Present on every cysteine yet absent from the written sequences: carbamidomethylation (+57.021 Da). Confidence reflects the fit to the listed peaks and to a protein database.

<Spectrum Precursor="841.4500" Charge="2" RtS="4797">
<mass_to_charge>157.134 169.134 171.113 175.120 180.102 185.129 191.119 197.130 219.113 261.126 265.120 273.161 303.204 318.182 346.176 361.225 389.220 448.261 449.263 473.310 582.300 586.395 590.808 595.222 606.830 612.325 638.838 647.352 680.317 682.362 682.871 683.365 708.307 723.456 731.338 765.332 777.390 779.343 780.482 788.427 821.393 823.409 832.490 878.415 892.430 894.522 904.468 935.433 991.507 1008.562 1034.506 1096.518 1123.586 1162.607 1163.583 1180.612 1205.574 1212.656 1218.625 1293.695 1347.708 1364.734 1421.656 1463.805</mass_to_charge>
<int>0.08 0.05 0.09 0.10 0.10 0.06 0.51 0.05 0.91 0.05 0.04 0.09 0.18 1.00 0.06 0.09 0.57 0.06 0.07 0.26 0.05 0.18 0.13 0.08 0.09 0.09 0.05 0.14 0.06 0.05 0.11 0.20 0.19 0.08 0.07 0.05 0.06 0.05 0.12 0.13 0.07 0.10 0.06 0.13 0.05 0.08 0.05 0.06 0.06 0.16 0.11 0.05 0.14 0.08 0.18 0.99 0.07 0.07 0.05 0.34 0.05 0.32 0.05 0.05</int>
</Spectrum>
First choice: AFVAIGDNNGHIGLGVK
Assignment confidence: 0.90
Modified residues: none
Formula: C75H120N22O22
Mass error: -5.5 ppm
Explained intensity: 72%
Bond coverage: 12 of 16
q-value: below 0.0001
Protein: Small ribosomal subunit protein uS5 (RpS2, Q5UAP3)
Species: Bombyx mori
Neutral mass: 1680.885 Da
What each peak is: 157.134 -> int(AI-CO) | 171.113 -> int(VA) | 185.129 -> int(AI) | 191.119 -> a2 | 219.113 -> b2 | 303.204 -> y3 | 318.182 -> b3 | 361.225 -> a4 | 389.220 -> b4 | 473.310 -> y5 | 582.300 -> y12-NH3(2+) | 586.395 -> y6 | 590.808 -> y12(2+) | 638.838 -> y13-NH3(2+) | 647.352 -> y13(2+) | 682.871 -> y14(2+) | 723.456 -> y7 | 780.482 -> y8 | 894.522 -> y9 | 1008.562 -> y10 | 1096.518 -> b11 | 1123.586 -> y11 | 1162.607 -> y12-H2O | 1163.583 -> y12-NH3 | 1180.612 -> y12 | 1293.695 -> y13 | 1347.708 -> y14-NH3 | 1364.734 -> y14 | 1463.805 -> y15

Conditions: The sample was sourced from Bombyx mori. Sample details: material: whole animal; time: pupa, day 3 post-pupation; stage: pupa. The digest was prepared with trypsin. Instrument used: Orbitrap Exploris 480. Fragmentation used: HCD.